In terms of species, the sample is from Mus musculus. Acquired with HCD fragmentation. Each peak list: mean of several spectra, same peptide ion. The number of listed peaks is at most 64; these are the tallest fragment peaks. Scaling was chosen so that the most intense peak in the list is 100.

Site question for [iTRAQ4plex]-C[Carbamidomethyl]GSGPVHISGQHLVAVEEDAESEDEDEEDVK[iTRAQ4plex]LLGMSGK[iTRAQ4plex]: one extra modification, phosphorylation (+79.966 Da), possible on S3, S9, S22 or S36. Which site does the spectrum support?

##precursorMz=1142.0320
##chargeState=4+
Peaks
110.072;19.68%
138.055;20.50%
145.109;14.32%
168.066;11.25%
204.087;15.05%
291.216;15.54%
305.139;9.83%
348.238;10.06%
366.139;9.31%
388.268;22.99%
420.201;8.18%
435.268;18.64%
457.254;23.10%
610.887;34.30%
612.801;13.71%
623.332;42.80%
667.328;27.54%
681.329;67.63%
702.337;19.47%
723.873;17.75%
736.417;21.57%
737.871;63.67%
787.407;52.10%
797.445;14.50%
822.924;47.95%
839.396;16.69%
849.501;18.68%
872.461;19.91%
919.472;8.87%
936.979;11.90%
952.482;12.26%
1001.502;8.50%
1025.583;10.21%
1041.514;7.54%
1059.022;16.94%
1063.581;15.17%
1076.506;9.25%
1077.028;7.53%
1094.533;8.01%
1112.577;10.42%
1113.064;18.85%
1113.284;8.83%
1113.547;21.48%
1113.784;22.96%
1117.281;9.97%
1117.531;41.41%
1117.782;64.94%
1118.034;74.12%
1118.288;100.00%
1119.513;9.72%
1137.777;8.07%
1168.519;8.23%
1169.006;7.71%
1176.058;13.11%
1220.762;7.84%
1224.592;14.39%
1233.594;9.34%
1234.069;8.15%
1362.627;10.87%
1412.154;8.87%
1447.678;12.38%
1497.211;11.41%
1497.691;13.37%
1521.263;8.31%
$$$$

Ion evidence (b12++ at 681.329, b13++ at 737.871 and b14++ at 787.407) fits S22, not S9. Looking at y9++ at 610.887, y5+ at 623.332 and y6+ at 736.417, the match is with S22, not with S36. The ion evidence from b12++ at 681.329, b13++ at 737.871 and b14++ at 787.407 matches a modified S22 and not a modification on S3. The modified residue is S22: [iTRAQ4plex]-C[Carbamidomethyl]GSGPVHISGQHLVAVEEDAES[Phospho]EDEDEEDVK[iTRAQ4plex]LLGMSGK[iTRAQ4plex].

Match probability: 0.99
Explained peaks:
1118.288 prec-H3PO4++++ iso3
1118.034 prec-H3PO4++++ iso2
681.329 b12++
1117.782 prec-H3PO4++++ iso1
737.871 b13++
787.407 b14++
822.924 b15++
623.332 y5+
1117.531 prec-H3PO4++++
610.887 y9++
736.417 y6+
872.461 b16++
110.072 Imm-H
702.337 b6+
849.501 y7+
435.268 y3+
1059.022 b19++
839.396 b7+
291.216 y1+
797.445 y12++
1224.592 b11+
145.109 tag ion
612.801 b11++
1497.691 y25-H3PO4++ iso1
1176.058 y19-H3PO4++
1447.678 y24-H3PO4++
952.482 b8+
936.979 b17++
1497.211 y25-H3PO4++
1362.627 y22-H3PO4++
348.238 y2+
305.139 b1+
919.472 y14++
1412.154 y23-H3PO4++
1001.502 b18++
420.201 b7++
1137.777 prec-NH3++++
1094.533 b20++
1220.762 y9+
1041.514 y16++